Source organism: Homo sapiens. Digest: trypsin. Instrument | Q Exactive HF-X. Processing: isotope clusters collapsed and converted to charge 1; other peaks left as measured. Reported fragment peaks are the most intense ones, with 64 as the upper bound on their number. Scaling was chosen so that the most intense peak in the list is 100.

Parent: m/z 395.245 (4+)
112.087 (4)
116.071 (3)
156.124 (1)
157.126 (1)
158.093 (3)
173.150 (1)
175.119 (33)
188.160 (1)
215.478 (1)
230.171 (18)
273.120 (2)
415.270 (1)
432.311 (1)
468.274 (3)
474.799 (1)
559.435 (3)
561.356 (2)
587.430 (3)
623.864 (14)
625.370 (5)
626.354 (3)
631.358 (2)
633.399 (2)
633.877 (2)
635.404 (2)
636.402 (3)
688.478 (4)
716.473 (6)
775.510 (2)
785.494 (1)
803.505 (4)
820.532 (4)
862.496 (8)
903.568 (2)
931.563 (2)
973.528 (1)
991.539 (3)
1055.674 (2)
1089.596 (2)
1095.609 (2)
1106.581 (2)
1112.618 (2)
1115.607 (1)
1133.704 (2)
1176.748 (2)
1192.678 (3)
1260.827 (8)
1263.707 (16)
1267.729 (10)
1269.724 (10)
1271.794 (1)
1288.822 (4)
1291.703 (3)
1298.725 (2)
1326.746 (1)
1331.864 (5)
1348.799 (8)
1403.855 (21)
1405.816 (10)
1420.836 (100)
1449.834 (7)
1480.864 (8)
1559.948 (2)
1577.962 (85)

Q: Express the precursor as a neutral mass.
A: It is 1576.951 Da, since (m/z − 1.00728) × 4 gives that value.

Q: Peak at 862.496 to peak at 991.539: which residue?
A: The observed gap, 129.043, agrees with the residue mass of glutamate (E), 129.043.

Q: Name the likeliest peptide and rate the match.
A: (tmt)-K(tmt)ESQK(tmt)DR - 0.99

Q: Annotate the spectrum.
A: prec 1577.962; y1 175.119; b6 1403.855; whole tag 230.171; a5 1260.827; y5 862.496; b2 716.473; b5 1288.822; a2 688.478; imm(R-NH3) 112.087; b3 803.505; a1 559.435; y1-NH3 158.093; y6 991.539; b1 587.430; b5-NH3²⁺ 636.402; b4 931.563; a4 903.568; a3 775.510; y2-NH3 273.120; y6-H2O 973.528; b3-H2O 785.494; b5-NH3 1271.794

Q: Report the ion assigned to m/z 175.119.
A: m/z 175.119 is identified as y1, representing the last residue (R), charge 1+.

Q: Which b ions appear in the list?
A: b1, b2, b3, b4, b5 and b6.